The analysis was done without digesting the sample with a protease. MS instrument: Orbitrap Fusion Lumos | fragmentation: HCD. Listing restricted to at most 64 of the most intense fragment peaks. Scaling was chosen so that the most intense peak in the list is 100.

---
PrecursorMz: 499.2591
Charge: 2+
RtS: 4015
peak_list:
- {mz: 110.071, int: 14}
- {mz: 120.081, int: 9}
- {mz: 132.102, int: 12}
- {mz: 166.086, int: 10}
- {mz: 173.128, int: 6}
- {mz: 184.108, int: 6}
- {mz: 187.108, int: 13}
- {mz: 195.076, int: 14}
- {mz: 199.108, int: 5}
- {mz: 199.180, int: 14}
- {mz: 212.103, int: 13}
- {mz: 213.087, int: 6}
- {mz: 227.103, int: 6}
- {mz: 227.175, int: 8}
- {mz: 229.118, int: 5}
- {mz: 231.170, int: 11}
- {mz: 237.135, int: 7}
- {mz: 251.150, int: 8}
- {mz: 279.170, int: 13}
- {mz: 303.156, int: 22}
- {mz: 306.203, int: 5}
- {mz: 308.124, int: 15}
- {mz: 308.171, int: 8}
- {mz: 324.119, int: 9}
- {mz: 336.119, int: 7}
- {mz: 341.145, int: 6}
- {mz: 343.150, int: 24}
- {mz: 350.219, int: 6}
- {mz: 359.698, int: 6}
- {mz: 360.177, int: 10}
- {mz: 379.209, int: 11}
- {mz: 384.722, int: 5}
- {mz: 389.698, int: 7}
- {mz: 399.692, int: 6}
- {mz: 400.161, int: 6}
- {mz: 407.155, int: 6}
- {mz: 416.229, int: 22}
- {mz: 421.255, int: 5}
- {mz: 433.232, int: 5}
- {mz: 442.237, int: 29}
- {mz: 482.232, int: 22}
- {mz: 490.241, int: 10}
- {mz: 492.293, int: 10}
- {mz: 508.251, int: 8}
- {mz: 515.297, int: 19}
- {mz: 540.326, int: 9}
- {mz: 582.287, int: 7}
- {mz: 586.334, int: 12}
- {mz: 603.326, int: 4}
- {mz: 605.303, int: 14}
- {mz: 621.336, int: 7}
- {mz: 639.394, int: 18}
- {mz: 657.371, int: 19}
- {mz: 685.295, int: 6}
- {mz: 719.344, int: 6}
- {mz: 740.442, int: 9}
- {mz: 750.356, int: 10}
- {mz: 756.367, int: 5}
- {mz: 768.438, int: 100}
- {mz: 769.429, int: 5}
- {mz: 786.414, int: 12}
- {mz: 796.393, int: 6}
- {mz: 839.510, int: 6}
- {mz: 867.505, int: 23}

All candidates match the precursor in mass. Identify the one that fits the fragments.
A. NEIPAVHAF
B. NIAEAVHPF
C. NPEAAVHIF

Chosen: C (NPEAAVHIF). Series b and y, matched ions: 2 for A, 2 for B and 13 for C.

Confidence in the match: 0.99
Ions assigned:
- immonium H, 110.071
- immonium F, 120.081
- y1, 166.086
- a2, 184.108
- b2-NH3, 195.076
- b2, 212.103
- y2, 279.170
- int. AVH, 308.171
- b3-NH3, 324.119
- b3, 341.145
- int. VHI, 350.219
- b7++, 360.177
- int. AAVH, 379.209
- y3, 416.229
- int. AVHI, 421.255
- y8-H2O++, 433.232
- y8++, 442.237
- y4, 515.297
- b6, 582.287
- y5, 586.334
- int. PEAAVH, 605.303
- y6, 657.371
- b7, 719.344
- y7, 786.414
Probably co-isolated: AQRALVEVL (2+, m/z 499.80): y1 132.102, y2 231.170, b5 540.326, b6 639.394, b7 768.438, b8 867.505